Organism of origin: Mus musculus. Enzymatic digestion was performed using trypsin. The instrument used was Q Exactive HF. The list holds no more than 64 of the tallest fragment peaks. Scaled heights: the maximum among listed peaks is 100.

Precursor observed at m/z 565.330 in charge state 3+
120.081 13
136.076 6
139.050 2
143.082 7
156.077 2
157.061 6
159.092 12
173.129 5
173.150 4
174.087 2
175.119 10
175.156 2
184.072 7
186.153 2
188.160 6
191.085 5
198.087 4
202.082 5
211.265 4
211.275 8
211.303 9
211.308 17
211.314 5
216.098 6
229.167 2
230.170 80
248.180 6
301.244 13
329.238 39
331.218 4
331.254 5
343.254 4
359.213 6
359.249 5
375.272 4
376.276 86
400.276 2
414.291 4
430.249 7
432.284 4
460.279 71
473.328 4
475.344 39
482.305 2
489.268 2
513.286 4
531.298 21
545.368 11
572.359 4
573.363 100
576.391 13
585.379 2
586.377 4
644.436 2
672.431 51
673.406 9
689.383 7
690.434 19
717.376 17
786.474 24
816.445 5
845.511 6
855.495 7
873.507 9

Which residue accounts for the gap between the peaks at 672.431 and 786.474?
Gap 114.043: asparagine (N), residue mass 114.043.

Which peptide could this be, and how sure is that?
[TMT6plex]-VMLVNSMNTVK[TMT6plex] (confident)

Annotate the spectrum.
  174.087 internal NS-CO
  184.072 internal NS-H2O
  198.087 internal NT-H2O
  202.082 internal NS
  216.098 internal NT
  230.170 tag ion
  301.244 a1
  329.238 b1
  359.249 y1-NH3
  376.276 y1
  432.284 a2
  460.279 b2
  475.344 y2
  545.368 a3
  573.363 b3
  576.391 y3
  644.436 a4
  672.431 b4
  673.406 y4-NH3
  690.434 y4
  786.474 b5
  845.511 a6
  855.495 b6-H2O
  873.507 b6